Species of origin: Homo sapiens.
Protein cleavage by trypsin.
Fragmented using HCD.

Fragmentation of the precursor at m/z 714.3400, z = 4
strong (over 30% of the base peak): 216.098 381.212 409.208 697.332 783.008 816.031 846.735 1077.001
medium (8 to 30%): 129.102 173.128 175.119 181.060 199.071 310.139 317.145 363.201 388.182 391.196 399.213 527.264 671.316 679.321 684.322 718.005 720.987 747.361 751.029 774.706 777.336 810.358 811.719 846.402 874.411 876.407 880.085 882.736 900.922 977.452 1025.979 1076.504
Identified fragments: 175.12 -> y1 +R, 747.36 -> y6, 876.41 -> y7 +E, 977.45 -> y8 +T, 1025.98 -> y19(2+), 684.32 -> y19(3+), 1076.50 -> y20(2+) +T, 718.01 -> y20(3+), 751.03 -> y21(3+) +V, 774.71 -> y22(3+) +A, 846.40 -> y24(3+) +SQ, 880.09 -> y25(3+) +T, 216.10 -> b2 +SQ, 317.15 -> b3 +T, 199.07 -> b2-NH3, 388.18 -> TSQA internal, 846.74 -> y24(3+)+i, 1077.00 -> y20(2+)+i
Peptide call: SQTSQAVTGGHTQIQAGSHTETVEQDR as its M+1 isotope
How sure: probable
PTMs: none
Formula: C114H185N39O47
Calculated monoisotopic mass: 2852.3285 Da
Intensity explained: 45%
Backbone bonds with an ion: 10 of 26
Protein: Cornulin (CRNN, Q9UBG3)
Residues: 336-362
Organism: Homo sapiens
Precursor neutral mass: 2853.331 Da (M+1 peak)